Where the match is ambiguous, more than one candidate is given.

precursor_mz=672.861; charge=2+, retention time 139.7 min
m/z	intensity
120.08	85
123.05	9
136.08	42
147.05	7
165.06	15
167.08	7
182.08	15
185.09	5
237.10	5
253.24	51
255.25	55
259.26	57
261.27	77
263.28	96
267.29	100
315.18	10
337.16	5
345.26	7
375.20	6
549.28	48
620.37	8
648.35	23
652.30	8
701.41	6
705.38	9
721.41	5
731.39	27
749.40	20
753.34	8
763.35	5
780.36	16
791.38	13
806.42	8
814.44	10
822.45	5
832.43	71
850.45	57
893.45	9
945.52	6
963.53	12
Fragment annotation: 182.08 = y1 | 549.28 = b2 | 648.35 = b3 | 749.40 = b4 | 850.45 = b5 | 963.53 = b6 | 893.45 = y8-H2O | 731.39 = b4-H2O | 832.43 = b5-H2O | 945.52 = b6-H2O | 721.41 = a4 | 822.45 = a5 | 136.08 = Imm-Y
Rank 1: (tmtpro)-EDVTTLLSY (0.99)
Modifications: a TMTpro tag on the N-terminus | Elemental formula: C54[13C]7H98N10[15N]2O21 | Matched intensity: 33% | Bond coverage: 6 of 8 | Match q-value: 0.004 | Taxon: Cricetulus griseus | Observed mass: 1343.707 Da | Specificity: one end was not made by the enzyme

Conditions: The sample analysed here came from Cricetulus griseus. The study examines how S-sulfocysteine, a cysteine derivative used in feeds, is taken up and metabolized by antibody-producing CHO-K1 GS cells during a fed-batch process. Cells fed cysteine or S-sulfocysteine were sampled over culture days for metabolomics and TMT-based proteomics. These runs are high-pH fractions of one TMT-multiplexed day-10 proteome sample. Recorded for this sample: run type: fraction series; strain: CHO-K1 GS; material: cells; extract: tryptic peptides, high pH reversed-phase fraction; fraction: fraction 2. Digest: trypsin. Which instrument? timsTOF Pro.